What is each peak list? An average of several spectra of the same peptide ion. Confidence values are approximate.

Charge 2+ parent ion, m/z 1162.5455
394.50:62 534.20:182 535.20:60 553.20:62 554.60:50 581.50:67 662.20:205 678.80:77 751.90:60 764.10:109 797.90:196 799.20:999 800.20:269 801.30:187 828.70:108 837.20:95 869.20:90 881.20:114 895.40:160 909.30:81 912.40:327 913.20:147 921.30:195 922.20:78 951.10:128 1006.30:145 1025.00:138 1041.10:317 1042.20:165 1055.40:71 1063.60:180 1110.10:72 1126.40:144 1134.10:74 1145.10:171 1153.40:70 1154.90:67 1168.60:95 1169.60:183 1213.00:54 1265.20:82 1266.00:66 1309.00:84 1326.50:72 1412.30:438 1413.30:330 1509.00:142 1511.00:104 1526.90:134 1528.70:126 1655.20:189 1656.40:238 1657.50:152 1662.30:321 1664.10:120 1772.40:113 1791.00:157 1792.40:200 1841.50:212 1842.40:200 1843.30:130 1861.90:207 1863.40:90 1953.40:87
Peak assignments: [(534.20, "y4"), (662.20, "y5 +Q"), (799.20, "y6 +H"), (1041.10, "y8 +EI"), (1169.60, "y9 +Q"), (678.80, "y10^2 +W"), (1412.30, "y11 +G"), (764.10, "y12^2 +N"), (828.70, "y13^2 +E"), (1841.50, "y15 +AD"), (921.30, "y15^2"), (1006.30, "y17^2 +GI"), (1861.90, "b17"), (895.40, "b9-NH3 or y7-NH3"), (912.40, "y7 or b9"), (1153.40, "p-H2O^2"), (535.20, "y4 isotope"), (800.20, "y6 isotope"), (1042.20, "y8 isotope"), (1413.30, "y11 isotope"), (1842.40, "y15 isotope")]
Leading candidate: AQLGIADENGWQEIHQAC[Carbamidomethyl]QR (prob. 99%)
Modifications: carbamidomethylation on C18
Protein's organism: Rattus norvegicus
Order taken from the database: A1-L3, G4-I5, A6-D7, E13-I14, C18-R20

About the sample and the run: The specimen is from Rattus norvegicus. Fragmentation by CID. Fragment tolerance: 0.5 m/z.